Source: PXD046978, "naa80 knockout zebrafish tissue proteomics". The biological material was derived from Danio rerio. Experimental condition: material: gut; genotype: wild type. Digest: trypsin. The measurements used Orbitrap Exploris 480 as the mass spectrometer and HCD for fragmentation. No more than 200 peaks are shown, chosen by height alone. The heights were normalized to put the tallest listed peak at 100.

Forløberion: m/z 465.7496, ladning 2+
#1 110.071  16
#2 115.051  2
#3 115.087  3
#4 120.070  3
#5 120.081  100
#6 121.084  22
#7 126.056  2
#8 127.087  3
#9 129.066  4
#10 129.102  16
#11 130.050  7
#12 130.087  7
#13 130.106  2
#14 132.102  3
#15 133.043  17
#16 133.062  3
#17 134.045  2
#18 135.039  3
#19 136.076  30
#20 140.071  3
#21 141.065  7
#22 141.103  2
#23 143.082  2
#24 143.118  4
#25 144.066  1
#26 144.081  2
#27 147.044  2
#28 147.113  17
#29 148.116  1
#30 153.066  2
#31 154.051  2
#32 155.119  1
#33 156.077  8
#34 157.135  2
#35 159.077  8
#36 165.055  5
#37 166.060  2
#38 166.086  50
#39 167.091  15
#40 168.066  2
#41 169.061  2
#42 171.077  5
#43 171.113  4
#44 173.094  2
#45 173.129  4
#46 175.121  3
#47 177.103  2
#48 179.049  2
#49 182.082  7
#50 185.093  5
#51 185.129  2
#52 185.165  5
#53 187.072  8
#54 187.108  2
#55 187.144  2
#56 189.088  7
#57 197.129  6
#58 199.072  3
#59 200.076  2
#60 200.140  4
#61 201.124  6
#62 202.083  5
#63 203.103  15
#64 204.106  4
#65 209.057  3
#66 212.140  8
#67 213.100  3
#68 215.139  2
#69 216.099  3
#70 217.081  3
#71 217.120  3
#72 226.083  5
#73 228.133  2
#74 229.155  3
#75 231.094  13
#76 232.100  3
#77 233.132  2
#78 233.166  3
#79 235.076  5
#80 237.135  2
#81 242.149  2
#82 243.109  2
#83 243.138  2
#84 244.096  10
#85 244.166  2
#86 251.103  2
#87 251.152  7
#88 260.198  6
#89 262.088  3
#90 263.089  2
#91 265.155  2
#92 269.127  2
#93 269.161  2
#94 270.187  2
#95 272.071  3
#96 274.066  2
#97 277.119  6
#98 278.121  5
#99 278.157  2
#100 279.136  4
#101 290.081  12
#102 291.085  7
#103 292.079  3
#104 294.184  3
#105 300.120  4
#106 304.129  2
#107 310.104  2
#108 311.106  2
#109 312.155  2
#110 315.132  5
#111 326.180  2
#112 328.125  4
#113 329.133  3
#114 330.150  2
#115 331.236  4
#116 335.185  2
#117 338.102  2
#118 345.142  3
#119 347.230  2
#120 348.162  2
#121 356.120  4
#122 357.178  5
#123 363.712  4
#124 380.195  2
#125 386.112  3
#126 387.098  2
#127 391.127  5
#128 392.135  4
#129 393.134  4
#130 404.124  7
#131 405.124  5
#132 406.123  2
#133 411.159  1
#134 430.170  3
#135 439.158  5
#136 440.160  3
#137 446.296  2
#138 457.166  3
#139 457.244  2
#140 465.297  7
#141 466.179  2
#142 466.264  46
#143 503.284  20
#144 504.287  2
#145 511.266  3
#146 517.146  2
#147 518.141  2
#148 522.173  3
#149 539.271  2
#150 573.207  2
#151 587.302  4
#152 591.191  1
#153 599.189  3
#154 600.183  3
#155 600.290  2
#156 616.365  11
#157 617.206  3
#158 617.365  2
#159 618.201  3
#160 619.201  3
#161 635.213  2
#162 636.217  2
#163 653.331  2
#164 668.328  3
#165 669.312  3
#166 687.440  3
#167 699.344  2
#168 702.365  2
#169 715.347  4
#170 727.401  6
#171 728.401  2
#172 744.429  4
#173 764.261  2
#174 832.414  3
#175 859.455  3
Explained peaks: {"129.102": "y1-H2O", "130.087": "y1-NH3", "130.106": "y1-H2O 13C", "147.113": "y1", "148.116": "y1 13C", "159.077": "a2", "169.061": "b2-H2O", "187.072": "b2", "243.138": "y5-H2O 2+", "260.198": "y2", "315.132": "b3", "331.236": "y3", "363.712": "y7-H2O 2+", "503.284": "y5", "504.287": "y5 13C", "616.365": "y6", "617.365": "y6 13C", "727.401": "y7-NH3", "728.401": "y7-NH3 13C", "744.429": "y7", "859.455": "y8"}
Putative peptide: ADQLGDALK
Chance of being right: 99%
Also possible: none
Formula: C39H67N11O15
Theoretical neutral mass: 929.4818 Da
Precursor error: +3.0 ppm
Explained intensity: 14%
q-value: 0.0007
Source protein: Malate dehydrogenase (mdh2, Q7T334)
Residues: 82-90
Organism: Danio rerio
Observed mass: 929.485 Da
Specificity: one end was not made by the enzyme
Order not shown by the fragments: G5-D6